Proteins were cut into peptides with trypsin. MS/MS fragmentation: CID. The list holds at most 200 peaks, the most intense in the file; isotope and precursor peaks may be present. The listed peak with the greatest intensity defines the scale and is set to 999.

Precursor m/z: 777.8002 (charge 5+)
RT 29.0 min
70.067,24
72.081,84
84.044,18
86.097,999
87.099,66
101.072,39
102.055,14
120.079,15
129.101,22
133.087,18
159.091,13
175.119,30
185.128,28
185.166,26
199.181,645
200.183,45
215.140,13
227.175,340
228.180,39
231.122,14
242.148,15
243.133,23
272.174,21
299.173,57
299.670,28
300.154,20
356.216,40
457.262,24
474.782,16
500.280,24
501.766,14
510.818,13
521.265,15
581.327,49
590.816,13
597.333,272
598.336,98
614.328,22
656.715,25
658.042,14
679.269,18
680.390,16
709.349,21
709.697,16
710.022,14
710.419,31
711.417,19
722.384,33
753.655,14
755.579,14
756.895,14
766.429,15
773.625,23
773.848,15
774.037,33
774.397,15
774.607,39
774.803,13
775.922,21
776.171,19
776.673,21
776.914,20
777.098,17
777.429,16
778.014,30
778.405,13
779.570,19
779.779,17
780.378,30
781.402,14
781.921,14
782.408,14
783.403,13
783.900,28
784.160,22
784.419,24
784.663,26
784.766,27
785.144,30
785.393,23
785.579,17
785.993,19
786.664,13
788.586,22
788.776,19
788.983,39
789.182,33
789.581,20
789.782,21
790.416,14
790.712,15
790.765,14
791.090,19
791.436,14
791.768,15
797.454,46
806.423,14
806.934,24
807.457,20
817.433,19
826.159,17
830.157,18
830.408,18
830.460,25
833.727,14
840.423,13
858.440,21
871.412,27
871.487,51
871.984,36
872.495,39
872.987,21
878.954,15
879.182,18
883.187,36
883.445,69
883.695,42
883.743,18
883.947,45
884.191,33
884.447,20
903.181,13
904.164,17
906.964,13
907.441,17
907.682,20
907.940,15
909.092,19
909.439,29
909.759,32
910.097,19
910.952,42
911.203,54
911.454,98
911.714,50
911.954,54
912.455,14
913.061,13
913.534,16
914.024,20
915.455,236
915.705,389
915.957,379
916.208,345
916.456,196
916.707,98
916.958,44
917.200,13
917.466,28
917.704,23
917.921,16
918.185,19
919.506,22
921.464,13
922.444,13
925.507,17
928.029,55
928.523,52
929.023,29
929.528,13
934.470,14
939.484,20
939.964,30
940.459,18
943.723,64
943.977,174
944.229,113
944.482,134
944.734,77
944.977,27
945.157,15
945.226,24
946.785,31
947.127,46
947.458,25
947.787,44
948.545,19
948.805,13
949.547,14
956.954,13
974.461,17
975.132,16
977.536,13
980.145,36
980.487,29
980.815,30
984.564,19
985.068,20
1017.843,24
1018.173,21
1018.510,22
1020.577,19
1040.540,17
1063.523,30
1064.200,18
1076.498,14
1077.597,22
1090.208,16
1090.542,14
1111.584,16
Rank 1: IIETLQHIVLNNQQDFHDDVSYRFLEVVQLCR [very low, 30%]
Marked peaks: 72.081 = immonium V | 84.044 = immonium E-H2O | 86.097 = immonium L/I | 87.099 = immonium L/I+i | 101.072 = immonium Q | 102.055 = immonium E | 120.079 = immonium F | 175.119 = y(1) | 199.181 = a(2) | 200.183 = a(2)+i | 227.175 = b(2) | 228.180 = b(2)+i | 356.216 = b(3) | 457.262 = b(4) | 680.390 = b(6)-H2O | 709.349 = y(17)(3+) | 756.895 = y(12)(2+) | 774.397 = prec-NH3(5+) | 909.092 = y(22)(3+) | 921.464 = y(15)(2+) | 946.785 = y(23)(3+) | 947.127 = y(23)(3+)+i | 947.458 = y(23)(3+)+2i | 947.787 = y(23)(3+)+3i | 948.545 = b(8) | 949.547 = b(8)+i | 1063.523 = y(17)(2+)